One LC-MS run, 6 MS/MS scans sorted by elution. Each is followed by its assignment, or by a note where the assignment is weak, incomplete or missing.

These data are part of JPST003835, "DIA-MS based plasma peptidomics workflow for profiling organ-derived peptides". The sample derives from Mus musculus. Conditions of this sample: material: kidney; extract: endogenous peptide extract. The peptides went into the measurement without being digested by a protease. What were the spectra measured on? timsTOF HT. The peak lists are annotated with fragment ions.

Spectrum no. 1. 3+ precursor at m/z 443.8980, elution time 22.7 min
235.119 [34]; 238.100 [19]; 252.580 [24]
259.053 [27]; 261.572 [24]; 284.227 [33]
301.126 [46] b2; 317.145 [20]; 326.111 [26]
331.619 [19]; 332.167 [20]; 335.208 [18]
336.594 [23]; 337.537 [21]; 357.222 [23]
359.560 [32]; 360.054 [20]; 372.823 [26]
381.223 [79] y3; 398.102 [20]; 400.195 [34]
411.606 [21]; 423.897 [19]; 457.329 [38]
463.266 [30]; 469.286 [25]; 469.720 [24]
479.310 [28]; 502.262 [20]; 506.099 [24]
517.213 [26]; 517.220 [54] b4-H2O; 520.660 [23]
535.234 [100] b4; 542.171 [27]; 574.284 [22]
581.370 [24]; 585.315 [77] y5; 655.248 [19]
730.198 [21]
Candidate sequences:
  HYFSPIGFPHK (confidence 0.80)

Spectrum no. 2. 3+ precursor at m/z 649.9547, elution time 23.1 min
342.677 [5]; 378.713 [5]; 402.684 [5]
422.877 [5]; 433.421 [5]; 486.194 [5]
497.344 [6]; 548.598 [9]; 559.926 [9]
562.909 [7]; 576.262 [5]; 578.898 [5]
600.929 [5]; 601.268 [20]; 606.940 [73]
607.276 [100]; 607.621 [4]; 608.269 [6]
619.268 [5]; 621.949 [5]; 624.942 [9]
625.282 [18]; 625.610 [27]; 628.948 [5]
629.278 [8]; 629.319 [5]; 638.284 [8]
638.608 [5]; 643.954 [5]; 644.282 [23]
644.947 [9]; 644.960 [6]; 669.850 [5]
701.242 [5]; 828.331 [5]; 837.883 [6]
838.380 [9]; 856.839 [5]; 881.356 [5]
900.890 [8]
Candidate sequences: unidentified

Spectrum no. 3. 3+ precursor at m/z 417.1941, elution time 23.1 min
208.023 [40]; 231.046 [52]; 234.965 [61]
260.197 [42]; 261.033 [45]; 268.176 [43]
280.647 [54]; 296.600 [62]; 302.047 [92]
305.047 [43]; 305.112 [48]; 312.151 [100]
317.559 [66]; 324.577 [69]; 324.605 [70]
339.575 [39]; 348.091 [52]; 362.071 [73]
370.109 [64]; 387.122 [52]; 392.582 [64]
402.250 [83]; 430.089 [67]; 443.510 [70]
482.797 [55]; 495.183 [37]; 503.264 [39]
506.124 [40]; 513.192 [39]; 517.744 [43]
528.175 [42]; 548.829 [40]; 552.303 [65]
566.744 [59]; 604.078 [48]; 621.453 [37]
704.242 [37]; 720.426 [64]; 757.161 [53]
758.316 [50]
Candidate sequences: not identified

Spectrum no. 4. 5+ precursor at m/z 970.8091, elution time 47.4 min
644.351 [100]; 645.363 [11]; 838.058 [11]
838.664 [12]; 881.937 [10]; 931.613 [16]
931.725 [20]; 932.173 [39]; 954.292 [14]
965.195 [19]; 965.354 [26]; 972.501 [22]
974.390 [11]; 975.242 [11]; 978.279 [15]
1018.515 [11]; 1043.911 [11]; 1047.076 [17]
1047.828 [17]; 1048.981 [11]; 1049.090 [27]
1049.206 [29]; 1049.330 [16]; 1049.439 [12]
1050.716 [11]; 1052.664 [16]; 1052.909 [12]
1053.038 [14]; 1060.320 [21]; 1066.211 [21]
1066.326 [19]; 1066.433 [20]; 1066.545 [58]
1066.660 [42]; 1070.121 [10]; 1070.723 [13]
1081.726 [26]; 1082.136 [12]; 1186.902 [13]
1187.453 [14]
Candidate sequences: no peptide assigned

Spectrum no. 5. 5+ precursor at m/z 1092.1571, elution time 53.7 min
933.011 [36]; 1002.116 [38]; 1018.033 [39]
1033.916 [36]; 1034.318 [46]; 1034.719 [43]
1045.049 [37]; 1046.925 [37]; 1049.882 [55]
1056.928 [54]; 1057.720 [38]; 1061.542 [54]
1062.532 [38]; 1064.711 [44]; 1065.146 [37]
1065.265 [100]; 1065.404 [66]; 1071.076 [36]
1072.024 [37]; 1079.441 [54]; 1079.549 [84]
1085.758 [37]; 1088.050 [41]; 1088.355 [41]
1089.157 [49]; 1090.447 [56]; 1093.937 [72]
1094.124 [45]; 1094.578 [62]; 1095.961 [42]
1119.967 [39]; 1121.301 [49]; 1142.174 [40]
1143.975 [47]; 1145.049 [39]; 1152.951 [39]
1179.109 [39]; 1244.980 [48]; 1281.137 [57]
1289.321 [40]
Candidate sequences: no confident match

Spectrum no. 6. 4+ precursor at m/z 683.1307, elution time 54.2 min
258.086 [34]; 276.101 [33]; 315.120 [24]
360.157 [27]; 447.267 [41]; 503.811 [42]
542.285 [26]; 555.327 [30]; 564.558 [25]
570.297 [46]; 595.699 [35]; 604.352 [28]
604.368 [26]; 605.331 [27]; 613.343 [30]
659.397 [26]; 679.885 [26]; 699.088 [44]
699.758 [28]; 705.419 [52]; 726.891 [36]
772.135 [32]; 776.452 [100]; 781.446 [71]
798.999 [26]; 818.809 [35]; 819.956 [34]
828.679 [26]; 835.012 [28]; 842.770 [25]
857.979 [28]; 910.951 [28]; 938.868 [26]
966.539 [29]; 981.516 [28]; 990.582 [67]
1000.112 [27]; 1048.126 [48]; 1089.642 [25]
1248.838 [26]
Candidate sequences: unidentified